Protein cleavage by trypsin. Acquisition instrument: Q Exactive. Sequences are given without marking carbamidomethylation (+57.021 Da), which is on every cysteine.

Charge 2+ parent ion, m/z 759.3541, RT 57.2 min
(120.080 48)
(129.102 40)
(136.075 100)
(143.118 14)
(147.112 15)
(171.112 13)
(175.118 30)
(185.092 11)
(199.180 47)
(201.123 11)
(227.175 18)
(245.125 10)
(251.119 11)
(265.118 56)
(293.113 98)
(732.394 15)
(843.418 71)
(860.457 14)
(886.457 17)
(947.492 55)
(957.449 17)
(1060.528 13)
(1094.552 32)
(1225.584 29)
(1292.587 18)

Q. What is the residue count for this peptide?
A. Residues: 12.

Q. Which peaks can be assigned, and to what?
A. [(136.075, "imm Y"), (293.113, "b2"), (843.418, "y7-NH3"), (265.118, "a2"), (947.492, "y8"), (120.080, "imm F"), (1094.552, "y9"), (175.118, "y1"), (1225.584, "y10"), (732.394, "y6"), (860.457, "y7"), (245.125, "y2-NH3")]

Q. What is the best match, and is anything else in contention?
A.
1. YEMFSQTLQQSR (confidence 99%)

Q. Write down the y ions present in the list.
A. y1, y6, y7, y8, y9 and y10.